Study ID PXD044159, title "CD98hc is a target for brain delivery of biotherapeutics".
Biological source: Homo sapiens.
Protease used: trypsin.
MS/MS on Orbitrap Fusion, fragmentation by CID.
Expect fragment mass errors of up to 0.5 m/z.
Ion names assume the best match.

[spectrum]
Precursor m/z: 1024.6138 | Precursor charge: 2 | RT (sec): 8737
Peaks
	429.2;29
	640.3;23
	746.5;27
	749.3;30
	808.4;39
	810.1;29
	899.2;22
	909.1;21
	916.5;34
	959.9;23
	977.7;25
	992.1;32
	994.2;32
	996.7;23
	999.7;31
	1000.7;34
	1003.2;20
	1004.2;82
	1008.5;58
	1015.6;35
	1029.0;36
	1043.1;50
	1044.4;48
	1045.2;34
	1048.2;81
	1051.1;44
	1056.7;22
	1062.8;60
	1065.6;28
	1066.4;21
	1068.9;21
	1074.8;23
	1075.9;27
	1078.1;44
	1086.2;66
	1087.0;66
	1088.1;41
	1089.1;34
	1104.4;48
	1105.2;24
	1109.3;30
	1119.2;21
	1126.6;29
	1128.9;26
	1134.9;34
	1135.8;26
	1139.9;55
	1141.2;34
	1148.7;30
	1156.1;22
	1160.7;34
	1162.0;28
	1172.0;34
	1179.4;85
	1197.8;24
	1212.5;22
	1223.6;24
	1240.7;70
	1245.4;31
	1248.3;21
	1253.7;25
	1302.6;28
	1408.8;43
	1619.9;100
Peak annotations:
429.2: b2+
640.3: b4+
808.4: b6+
1015.6: p-H2O++
1044.4: y7+
1126.6: y8-NH3+
1240.7: y9+
1408.8: y11+
1619.9: y13+
Suggested sequence: [TMT6plex]-QAPNPAPVALQLWGK[TMT6plex]
Confidence: 85%
Mods: a TMT 6/10/11-plex tag on the N-terminus and a TMT 6/10/11-plex tag on K15; Molecular formula: C90[13C]8H156N22[15N]2O23; Monoisotopic mass: 2047.1984 Da; Cleavages seen: 4 of 14; Protein match: SH3 domain-binding protein 4 (SH3BP4, Q9P0V3); Protein's organism: Homo sapiens; Observed mass: 2047.213 Da